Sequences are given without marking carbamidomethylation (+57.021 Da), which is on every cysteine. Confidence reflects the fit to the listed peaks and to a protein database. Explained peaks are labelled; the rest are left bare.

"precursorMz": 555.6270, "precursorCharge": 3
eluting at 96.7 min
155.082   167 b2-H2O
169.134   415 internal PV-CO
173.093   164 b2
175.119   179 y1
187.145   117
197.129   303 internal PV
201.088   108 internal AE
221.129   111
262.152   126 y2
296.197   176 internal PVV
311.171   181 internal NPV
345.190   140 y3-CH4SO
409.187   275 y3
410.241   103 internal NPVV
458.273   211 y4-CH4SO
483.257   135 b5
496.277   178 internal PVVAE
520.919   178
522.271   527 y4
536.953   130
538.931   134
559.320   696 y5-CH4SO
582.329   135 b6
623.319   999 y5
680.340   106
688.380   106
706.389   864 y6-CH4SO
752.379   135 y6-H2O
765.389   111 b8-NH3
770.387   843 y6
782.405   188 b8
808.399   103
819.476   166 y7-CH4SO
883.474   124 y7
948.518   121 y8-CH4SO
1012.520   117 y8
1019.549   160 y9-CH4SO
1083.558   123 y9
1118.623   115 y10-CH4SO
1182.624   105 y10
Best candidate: ATNPVVAEIFTLM(ox)SR (prob. 99%)
Precursor mass error: -0.7 ppm; Measured neutral mass: 1663.859 Da; Order not shown by the fragments: A1-T2, N3-V5

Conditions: organism=Chlamydomonas reinhardtii. The digestion used trypsin. Source instrument: Orbitrap Exploris 480.